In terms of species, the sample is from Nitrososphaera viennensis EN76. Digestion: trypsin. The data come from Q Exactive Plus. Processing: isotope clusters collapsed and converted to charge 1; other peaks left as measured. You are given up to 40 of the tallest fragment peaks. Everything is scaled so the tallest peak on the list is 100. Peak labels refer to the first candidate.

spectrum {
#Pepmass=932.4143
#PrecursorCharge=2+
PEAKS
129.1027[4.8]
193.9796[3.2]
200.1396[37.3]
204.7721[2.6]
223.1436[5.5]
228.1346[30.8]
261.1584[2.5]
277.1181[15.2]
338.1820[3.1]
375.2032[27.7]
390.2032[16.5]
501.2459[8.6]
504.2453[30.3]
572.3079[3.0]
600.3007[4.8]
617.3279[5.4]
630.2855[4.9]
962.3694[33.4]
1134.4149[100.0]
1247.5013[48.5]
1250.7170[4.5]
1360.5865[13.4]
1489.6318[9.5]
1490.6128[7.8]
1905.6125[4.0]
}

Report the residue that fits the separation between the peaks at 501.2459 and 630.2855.
The spacing of 129.0396 matches glutamate (E), whose residue mass is 129.0426.

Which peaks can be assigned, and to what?
| m/z | ion |
|---|---|
| 200.1396 | a2 |
| 228.1346 | b2 |
| 261.1584 | internal-LF |
| 277.1181 | internal-FE |
| 338.1820 | y2 |
| 375.2032 | b3 |
| 390.2032 | internal-LFE |
| 501.2459 | y3 |
| 504.2453 | b4 |
| 600.3007 | b5-NH3 |
| 617.3279 | b5 |
| 630.2855 | y4 |
| 962.3694 | y7 |
| 1134.4149 | y9 |
| 1247.5013 | y10 |
| 1360.5865 | y11 |
| 1489.6318 | y12 |

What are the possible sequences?
NLFELIGDC(cam)GDEYRY
Probability: 99%
Close rivals: none close

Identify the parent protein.
Oxidoreductase, aldo/keto reductase family (NVIE_028260, A0A060HPN4), residues 319 to 333.

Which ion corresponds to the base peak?
The ion y9 accounts for m/z 1134.4149: the last 9 residues (GDCGDEYRY), charge 1+.